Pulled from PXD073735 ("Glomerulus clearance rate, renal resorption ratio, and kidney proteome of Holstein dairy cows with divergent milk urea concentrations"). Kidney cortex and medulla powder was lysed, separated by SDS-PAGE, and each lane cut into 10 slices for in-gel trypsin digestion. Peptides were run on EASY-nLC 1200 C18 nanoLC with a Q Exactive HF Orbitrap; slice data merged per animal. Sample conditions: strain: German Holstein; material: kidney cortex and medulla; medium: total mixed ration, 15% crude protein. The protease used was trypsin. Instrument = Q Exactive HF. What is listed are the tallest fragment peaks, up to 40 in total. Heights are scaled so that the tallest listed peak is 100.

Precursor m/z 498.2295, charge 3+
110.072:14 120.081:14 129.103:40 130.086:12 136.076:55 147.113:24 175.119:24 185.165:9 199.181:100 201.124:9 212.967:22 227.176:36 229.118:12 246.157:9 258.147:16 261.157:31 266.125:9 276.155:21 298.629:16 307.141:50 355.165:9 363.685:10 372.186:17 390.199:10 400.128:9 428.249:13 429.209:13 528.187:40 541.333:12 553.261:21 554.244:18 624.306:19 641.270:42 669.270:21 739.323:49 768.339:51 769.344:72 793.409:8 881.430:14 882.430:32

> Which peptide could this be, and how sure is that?
DM[+15.9949]HQILDAYENK
Match confidence: 0.99

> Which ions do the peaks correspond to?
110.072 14 H immonium
120.081 14 ?
129.103 40 y1-H2O+
130.086 12 y1-NH3+
136.076 55 Y immonium
147.113 24 y1+
175.119 24 ?
185.165 9 ?
199.181 100 ?
201.124 9 ?
212.967 22 ?
227.176 36 ?
229.118 12 ?
246.157 9 ?
258.147 16 ?
261.157 31 y2+
266.125 9 ?
276.155 21 ?
298.629 16 ?
307.141 50 ?
355.165 9 ?
363.685 10 ?
372.186 17 y3-H2O+
390.199 10 y3+
400.128 9 b3+
428.249 13 ?
429.209 13 ?
528.187 40 b4+
541.333 12 ?
553.261 21 y4+
554.244 18 ?
624.306 19 y5+
641.270 42 b5+
669.270 21 ?
739.323 49 y6+
768.339 51 ?
769.344 72 ?
793.409 8 ?
881.430 14 ?
882.430 32 ?
Likely interfering peptide: ILVDYDEK, 2+, precursor 497.76. Ions: b2+ 227.176, y2+ 276.155, y4+ 554.244, y5+ 669.270, y6+ 768.339, y7+ 881.430